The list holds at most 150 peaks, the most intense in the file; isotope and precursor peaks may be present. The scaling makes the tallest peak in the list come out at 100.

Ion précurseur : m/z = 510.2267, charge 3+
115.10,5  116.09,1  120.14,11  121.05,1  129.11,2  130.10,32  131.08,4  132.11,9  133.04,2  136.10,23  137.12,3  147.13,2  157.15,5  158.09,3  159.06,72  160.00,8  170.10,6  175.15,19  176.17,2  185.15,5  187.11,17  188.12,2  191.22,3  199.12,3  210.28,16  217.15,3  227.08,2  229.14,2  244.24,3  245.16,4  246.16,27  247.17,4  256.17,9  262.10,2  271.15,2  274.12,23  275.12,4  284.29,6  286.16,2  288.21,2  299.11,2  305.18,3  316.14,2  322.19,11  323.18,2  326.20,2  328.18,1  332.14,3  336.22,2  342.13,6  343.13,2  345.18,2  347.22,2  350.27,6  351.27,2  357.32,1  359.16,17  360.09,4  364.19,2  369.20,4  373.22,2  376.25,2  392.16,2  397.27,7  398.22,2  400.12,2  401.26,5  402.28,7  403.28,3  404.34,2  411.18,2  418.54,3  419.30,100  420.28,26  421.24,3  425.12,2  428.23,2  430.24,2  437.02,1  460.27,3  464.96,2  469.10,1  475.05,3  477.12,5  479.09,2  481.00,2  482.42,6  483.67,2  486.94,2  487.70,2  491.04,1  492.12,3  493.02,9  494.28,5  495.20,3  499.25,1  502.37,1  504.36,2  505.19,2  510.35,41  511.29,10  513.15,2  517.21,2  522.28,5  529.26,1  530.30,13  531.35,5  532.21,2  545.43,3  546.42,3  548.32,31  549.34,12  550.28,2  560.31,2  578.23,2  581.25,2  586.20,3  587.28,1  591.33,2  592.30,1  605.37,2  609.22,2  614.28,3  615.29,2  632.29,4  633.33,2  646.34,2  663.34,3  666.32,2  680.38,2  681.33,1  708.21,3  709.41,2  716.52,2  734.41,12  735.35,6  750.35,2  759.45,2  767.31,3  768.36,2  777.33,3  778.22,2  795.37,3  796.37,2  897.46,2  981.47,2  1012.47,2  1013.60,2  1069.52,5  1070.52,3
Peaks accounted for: 120.14 imm. F; 136.10 imm. Y; 157.15 y1-H2O; 159.06 imm. W; 175.15 y1; 210.28 y3^2; 246.16 a2; 256.17 b2-H2O; 274.12 b2; 322.19 y2; 359.16 y5-NH3^2 or y5-H2O^2; 401.26 y3-H2O; 402.28 y3-NH3; 403.28 y3-NH3 M+1; 419.30 y3; 420.28 y3 M+1; 460.27 b3; 517.21 b4; 530.30 y4-H2O; 548.32 y4; 549.34 y4 M+1; 632.29 b5; 633.33 b5 M+1; 734.41 y5; 735.35 y5 M+1; 795.37 b6; 796.37 b6 M+1; 897.46 y6; 981.47 b7; 1012.47 y7; 1013.60 y7 M+1; 1069.52 y8; 1070.52 y8 M+1
Suggested sequence: SWWGDYWEPFR
Posterior probability: 0.99
Alternative assignments: none
Modified residues: none
Calculated monoisotopic mass: 1527.6571 Da
Precursor mass error: +0.7 ppm
Protein match: Coagulation factor V (F5, P12259)
Location: 2090-2100
Species: Homo sapiens
Stretches of unproven order: S1-W2

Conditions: The sample analysed here came from Homo sapiens. Conditions of this sample: material: neuron-derived exosomes from blood plasma; extract: L1CAM immunocapture, S-trap tryptic digest. Digestion protease: trypsin. Fragmentation: HCD; instrument: Orbitrap Fusion. Fragment tolerance: 0.5 m/z.